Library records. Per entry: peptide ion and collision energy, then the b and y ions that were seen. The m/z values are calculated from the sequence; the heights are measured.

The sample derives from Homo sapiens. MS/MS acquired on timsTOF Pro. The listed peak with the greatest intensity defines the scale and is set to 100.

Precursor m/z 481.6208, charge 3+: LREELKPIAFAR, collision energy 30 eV
246.156	14	y2
270.192	19	b2
337.703	33	y6++
385.232	17	b6++
393.224	19	y3
399.235	11	b3
433.758	31	b7++
464.262	76	y4
490.300	18	b8++
525.819	9	b9++
528.278	100	b4
577.346	63	y5
587.335	4	y10++
599.353	9	b10++
641.362	36	b5
665.385	13	y11++
674.398	76	y6
769.457	26	b6
802.493	11	y7

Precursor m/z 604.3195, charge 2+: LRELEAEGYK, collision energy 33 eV
270.192	75	b2
310.176	63	y2
367.198	100	y3
399.235	76	b3
496.240	79	y4
512.319	31	b4
567.277	28	y5
641.362	61	b5
696.320	26	y6
712.399	12	b6
809.404	24	y7
841.441	56	b7
898.463	27	b8
938.447	29	y8
1061.526	26	b9

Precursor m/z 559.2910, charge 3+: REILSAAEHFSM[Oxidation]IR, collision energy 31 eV
371.216	22	b7++
399.235	20	b3
403.703	25	y6++
435.238	17	y3
468.224	21	y7++
504.267	100	b9++
512.319	11	b4
522.270	17	y4
539.261	7	y9++
577.801	27	b10++
599.351	25	b5
621.317	26	b11++
669.339	43	y5
670.388	20	b6
694.835	19	b12++
741.425	17	b7
760.382	11	y13++
806.398	7	y6
870.468	22	b8
935.440	14	y7
1006.477	7	y8
1007.527	16	b9
1077.515	15	y9
1154.595	13	b10
1164.547	16	y10

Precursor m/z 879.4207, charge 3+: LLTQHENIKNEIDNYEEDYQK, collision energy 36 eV
438.235	92	y3
539.306	34	b9++
553.262	96	y4
593.341	40	b5
596.328	66	b10++
660.849	100	b11++
682.304	53	y5
717.391	47	b12++
722.383	22	b6
774.904	65	b13++
780.328	21	y12++
811.347	70	y6
831.926	85	b14++
836.426	51	b7
844.376	87	y13++
900.918	41	y14++
913.458	52	b15++
949.510	55	b8
974.410	26	y7
977.979	82	b16++
1022.461	47	y16++
1042.500	9	b17++
1077.605	17	b9
1088.453	20	y8
1090.990	45	y17++
1100.014	61	b18++
1155.019	17	y18++
1181.545	49	b19++
1203.480	31	y9
1205.543	79	y19++
1245.575	50	b20++
1262.085	59	y20++
1316.564	22	y10

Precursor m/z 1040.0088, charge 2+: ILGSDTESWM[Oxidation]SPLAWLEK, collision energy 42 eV
276.155	24	y2
284.197	27	b3
371.229	99	b4
389.239	75	y3
486.256	37	b5
575.319	64	y4
587.304	49	b6
646.356	38	y5
716.346	100	b7
759.440	56	y6
856.493	10	y7
943.525	45	y8
989.457	71	b9
1090.560	61	y9
1136.493	45	b10
1223.525	47	b11
1276.639	12	y10
1363.672	35	y11
1433.662	10	b13
1504.699	57	b14
1593.762	46	y13

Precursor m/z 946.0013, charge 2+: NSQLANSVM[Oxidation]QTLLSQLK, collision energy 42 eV
388.255	65	y3
443.225	68	b4
475.287	49	y4
514.262	99	b5
588.372	36	y5
628.305	75	b6
701.456	14	y6
715.337	100	b7
930.562	86	y8
1077.597	14	y9
1176.666	60	y10
1303.631	83	b12
1377.741	47	y12
1448.778	60	y13

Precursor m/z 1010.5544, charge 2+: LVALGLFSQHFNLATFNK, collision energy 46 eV
213.160	100	b2
261.156	66	y2
284.197	44	b3
397.281	47	b4
408.224	58	y3
454.302	70	b5
509.272	75	y4
567.386	71	b6
580.309	32	y5
693.393	43	y6
714.455	41	b7
807.436	41	y7
954.504	39	y8
1091.563	50	y9
1219.622	21	y10
1306.654	41	y11
1327.716	22	b12
1453.722	37	y12
1511.837	36	b14

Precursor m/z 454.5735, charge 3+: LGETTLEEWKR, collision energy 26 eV
489.293	42	y3
531.783	70	y8++
596.304	54	y9++
618.336	23	y4
624.815	72	y10++
747.378	100	y5
860.462	53	y6
961.510	80	y7

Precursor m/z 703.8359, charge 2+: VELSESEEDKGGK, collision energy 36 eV
229.118	93	b2
261.156	52	y3
342.202	75	b3
389.251	89	y4
429.234	79	b4
504.278	100	y5
633.320	47	y6
645.309	62	b6
762.363	37	y7
849.395	54	y8
978.437	66	y9
1065.469	60	y10
1178.554	29	y11

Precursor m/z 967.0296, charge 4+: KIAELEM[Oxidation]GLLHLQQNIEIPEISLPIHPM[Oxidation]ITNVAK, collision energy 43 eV
416.218	11	b7++
445.244	62	y8++
513.774	51	y9++
555.350	28	b5
618.842	100	y11++
626.342	48	b11++
682.884	72	b12++
684.393	31	b6
746.913	64	b13++
775.442	55	y14++
792.428	53	y7
810.943	57	b14++
831.428	30	b7
867.964	78	b15++
888.490	79	y16++
889.481	30	y8
924.506	59	b16++
945.032	48	y17++
989.027	64	b17++
1001.534	26	b9
1009.553	15	y18++
1026.540	29	y9
1045.569	85	b18++
1066.095	51	y19++
1094.096	26	b19++
1114.618	11	b10
1123.117	92	y20++
1158.617	80	b20++
1187.146	60	y21++
1215.159	39	b21++
1236.677	39	y11
1251.677	56	b11
1258.675	11	b22++
1363.744	51	b24++
1610.859	32	b28++

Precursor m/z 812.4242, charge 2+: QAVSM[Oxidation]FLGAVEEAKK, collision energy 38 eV
299.171	28	b3
346.245	82	y3
475.287	100	y4
604.330	67	y5
680.307	60	b6
703.398	51	y6
774.436	77	y7
793.391	49	b7
831.457	39	y8
850.413	11	b8
921.450	74	b9
944.541	45	y9
1020.518	51	b10
1091.609	43	y10
1238.645	31	y11
1424.745	47	y13

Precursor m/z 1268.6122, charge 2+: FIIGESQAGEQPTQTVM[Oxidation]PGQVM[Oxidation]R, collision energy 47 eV
261.160	45	b2
322.154	79	y2
421.223	78	y3
560.308	33	b5
606.303	38	y5
703.356	64	y6
775.398	15	b7
846.436	93	b8
850.391	96	y7
949.459	100	y8
1032.500	51	b10
1050.507	14	y9
1160.558	90	b11
1358.659	15	b13
1376.666	15	y12

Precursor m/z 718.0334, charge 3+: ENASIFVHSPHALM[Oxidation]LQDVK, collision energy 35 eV
244.093	14	b2
246.181	48	y2
315.130	20	b3
361.208	40	y3
402.162	37	b4
515.246	15	b5
584.313	31	y10++
602.351	30	y5
610.296	15	b11++
645.815	37	b12++
662.314	15	b6
696.359	100	y12++
745.893	46	y13++
749.386	21	y6
761.383	18	b7
819.427	78	y14++
862.470	43	y7
875.969	81	y15++
898.442	7	b8
919.485	18	y16++
933.507	29	y8
953.959	28	b17++
955.004	30	y17++
985.474	17	b9
1167.619	37	y10
1290.623	32	b12
1391.710	37	y12

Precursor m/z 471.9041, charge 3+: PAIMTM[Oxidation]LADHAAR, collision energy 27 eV
246.156	56	y2
285.143	76	y5++
317.193	78	y3
320.662	65	y6++
450.721	54	y8++
454.252	71	y4
501.245	73	y9++
514.269	40	b5
566.766	48	y10++
569.279	56	y5
623.308	81	y11++
640.316	100	y6
661.305	100	b6
753.400	84	y7
774.389	48	b7
900.436	36	y8
1001.483	45	y9
1132.524	53	y10